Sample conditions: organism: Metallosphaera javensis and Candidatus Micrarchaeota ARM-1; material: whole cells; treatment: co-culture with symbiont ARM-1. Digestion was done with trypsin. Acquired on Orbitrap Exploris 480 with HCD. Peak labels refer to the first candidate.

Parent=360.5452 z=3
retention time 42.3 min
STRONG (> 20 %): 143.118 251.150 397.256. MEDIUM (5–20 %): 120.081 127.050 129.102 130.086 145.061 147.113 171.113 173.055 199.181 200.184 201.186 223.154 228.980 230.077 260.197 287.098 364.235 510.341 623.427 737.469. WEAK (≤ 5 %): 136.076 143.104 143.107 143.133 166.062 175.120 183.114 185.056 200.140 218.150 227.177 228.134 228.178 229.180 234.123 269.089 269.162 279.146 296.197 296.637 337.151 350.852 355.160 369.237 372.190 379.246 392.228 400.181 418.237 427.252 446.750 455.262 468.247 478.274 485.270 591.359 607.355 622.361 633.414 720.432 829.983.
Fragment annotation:
a2: 143.118
int IH: 251.150
y3: 397.256
y4: 510.341
y1: 147.113
int LIH: 364.235
b2: 171.113
int GDN: 287.098
y5: 623.427
int GD: 173.055
y1-H2O: 129.102
int GD-CO: 145.061
y2: 260.197
y1-NH3: 130.086
int IH-CO: 223.154
y6: 737.469
int LI-CO: 199.181
int DN: 230.077
a3: 200.140
y8++: 455.262
int LGDN: 400.181
b3: 228.134
y3-H2O: 379.246
y7-NH3++: 418.237
y6++: 369.237
int NLIH: 478.274
y8-NH3++: 446.750
int LI: 227.177
Putative peptide: GLGDNLIHLK
Confidence in the match: 0.99
Competing matches: none found
Molecular formula: C48H82N14O14 | Monoisotopic mass: 1078.6135 Da | Mass error: +0.3 ppm | Measured neutral mass: 1078.614 Da | Stretches of unproven order: G1-L2